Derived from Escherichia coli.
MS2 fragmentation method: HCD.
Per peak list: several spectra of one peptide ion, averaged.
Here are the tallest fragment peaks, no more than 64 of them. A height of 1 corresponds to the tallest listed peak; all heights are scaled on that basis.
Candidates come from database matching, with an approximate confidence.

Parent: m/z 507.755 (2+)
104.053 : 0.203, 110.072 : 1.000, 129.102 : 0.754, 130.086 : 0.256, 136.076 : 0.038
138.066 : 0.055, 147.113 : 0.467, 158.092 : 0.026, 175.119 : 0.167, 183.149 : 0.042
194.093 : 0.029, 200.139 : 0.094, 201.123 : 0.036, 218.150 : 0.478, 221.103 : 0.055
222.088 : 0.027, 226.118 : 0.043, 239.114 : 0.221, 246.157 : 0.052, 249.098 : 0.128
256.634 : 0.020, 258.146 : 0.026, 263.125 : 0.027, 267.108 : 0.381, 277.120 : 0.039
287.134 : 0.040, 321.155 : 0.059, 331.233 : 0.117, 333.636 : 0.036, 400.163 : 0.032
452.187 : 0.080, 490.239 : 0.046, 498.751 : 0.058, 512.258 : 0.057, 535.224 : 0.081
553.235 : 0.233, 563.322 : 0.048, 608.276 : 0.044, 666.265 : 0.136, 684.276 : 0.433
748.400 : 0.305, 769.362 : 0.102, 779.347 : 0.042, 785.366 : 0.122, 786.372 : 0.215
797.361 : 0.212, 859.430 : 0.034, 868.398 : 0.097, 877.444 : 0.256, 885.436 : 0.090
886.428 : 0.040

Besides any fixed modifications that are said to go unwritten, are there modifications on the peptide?
Negative.

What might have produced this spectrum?
HEGQTMIAK
Reliability: 99%

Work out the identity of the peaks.
immonium M	104.053
immonium H	110.072
y1-H2O	129.102
y1-NH3	130.086
y1	147.113
y2-H2O	200.139
y2-NH3	201.123
y2	218.150
a2	239.114
b2-H2O	249.098
b2	267.108
b5++	277.120
internal GQT	287.134
y3	331.233
b6-H2O++	333.636
b4	452.187
p-H2O++	498.751
b5-H2O	535.224
b5	553.235
y5	563.322
b6-H2O	666.265
b6	684.276
y7	748.400
a7	769.362
b7-H2O	779.347
b7	797.361
y8-H2O	859.430
b8	868.398
y8	877.444

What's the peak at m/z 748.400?
The ion observed at m/z 748.400 is y7. It represents the last 7 residues (GQTMIAK), charge 1+.

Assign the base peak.
Ion: immonium H. m/z: 110.072. Corresponds to the immonium ion of histidine.

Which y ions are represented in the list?
y1, y2, y3, y5, y7 and y8.

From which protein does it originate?
Acetate kinase EutQ (eutQ, P76555), residues 190 to 198.